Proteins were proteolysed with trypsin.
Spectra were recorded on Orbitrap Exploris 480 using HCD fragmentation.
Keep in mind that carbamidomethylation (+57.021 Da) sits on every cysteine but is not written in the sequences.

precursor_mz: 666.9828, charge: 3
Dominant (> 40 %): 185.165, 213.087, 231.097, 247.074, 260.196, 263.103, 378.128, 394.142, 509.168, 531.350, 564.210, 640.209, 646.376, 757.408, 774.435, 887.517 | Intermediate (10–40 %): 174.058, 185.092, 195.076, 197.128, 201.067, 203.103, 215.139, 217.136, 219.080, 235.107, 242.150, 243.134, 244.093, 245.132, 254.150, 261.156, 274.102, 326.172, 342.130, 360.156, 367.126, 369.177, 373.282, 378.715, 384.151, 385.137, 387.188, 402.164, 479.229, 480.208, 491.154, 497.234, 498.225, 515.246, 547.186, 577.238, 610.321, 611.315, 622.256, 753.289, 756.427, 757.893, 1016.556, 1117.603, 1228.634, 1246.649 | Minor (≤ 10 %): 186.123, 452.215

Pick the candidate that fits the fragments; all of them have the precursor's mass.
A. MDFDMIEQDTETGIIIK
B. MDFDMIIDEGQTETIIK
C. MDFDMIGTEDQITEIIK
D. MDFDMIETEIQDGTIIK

Answer: D

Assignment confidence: confident, 99%
What each peak is: 197.13 = int. TI-H2O; 203.10 = int. ET-CO; 213.09 = int. ET-H2O; 215.14 = int. TI; 217.14 = int. MI-CO; 219.08 = a2; 231.10 = int. ET; 235.11 = int. DF-CO; 242.15 = int. IQ; 243.13 = int. IE; 244.09 = int. QD; 245.13 = int. MI; 247.07 = b2; 260.20 = y2; 263.10 = int. DF; 274.10 = int. DGT; 360.16 = int. DMI; 373.28 = y3; 378.13 = int. DFD; 378.72 = y7-H2O++; 387.19 = int. DGTI; 394.14 = b3; 402.16 = int. QDGT; 491.15 = b4-H2O; 509.17 = b4; 531.35 = y5; 640.21 = b5; 646.38 = y6; 753.29 = b6; 756.43 = y7-H2O; 757.41 = y7-NH3; 774.44 = y7; 887.52 = y8; 1016.56 = y9; 1117.60 = y10; 1228.63 = y11-H2O; 1246.65 = y11